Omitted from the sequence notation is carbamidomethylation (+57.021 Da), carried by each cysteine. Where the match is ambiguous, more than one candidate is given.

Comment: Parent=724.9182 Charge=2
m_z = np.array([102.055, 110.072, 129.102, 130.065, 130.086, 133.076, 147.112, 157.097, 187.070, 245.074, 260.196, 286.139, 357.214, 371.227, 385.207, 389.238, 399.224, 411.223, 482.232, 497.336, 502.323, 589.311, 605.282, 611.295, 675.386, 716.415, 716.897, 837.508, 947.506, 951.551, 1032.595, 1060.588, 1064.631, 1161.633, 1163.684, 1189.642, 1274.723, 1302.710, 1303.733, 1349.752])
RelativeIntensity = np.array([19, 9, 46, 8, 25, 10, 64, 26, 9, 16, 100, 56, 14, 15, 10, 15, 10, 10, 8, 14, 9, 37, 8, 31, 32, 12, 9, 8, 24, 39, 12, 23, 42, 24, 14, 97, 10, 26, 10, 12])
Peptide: unknown
Measured neutral mass: 1447.822 Da

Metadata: The sample was taken from Mus musculus. Mice with colitis induced by dextran sodium sulfate were compared with control mice to test how peripheral intestinal inflammation changes cerebrospinal fluid protein composition. Label-free proteomics was run on single-animal CSF samples. Conditions of this sample: material: cerebrospinal fluid; extract: ENRICH-iST bead enrichment. The sample was digested using trypsin. Spectra from Q Exactive.